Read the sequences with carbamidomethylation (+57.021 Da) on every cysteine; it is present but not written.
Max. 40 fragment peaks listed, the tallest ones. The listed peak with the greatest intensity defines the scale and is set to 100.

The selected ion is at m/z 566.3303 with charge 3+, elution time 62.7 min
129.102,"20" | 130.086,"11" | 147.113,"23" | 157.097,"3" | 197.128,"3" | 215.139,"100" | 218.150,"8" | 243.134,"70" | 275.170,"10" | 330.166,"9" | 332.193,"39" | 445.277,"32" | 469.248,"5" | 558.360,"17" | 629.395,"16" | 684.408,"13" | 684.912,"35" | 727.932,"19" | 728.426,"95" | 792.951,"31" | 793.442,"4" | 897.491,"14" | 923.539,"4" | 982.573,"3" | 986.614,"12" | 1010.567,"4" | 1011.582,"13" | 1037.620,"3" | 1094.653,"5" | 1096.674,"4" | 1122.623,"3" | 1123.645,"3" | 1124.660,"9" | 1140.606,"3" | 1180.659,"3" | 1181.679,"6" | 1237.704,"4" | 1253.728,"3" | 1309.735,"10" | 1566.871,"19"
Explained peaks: y1 +K = 147.113 | y2 +A = 218.150 | y3 +G = 275.170 | y4 +G = 332.193 | y5 +L = 445.277 | y6 +I = 558.360 | y7 +A = 629.395 | y10 +PFL = 986.614 | y13^2 +PQR = 684.408 | y14^2 +S = 727.932 | b2 +LE = 243.134 | b3 +S = 330.166 | y1-18 = 129.102 | y1-17 = 130.086 | y12-17 = 1253.728 | y15-17 = 1566.871 | b8-18^2 = 469.248 | a2 = 215.139
Interpretation: LESPQRPFLAILGGAK (near certain, 99%)
Elemental formula: C78H129N21O21
Theoretical neutral mass: 1695.9672 Da
Precursor error: +1.1 ppm
Backbone bonds with an ion: 10 of 15
From protein: Phosphoglycerate kinase (SMACR_03048, A0A8S8ZW14)
Species: Sordaria macrospora
Observed mass: 1695.969 Da
Specificity: one end was not made by the enzyme
Order taken from the database: L1-E2, P4-R6, P7-L9

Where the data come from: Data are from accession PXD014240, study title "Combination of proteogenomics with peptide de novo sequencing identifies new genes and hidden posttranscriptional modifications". Taxonomy: Sordaria macrospora. The sample: strain: R19027 (wild type); genotype: wild type; genome: PRJNA391581; material: mycelium; time: 7 days; medium: BMM liquid medium; method: trypsin digestion, pH 8. The enzyme used for digestion was trypsin.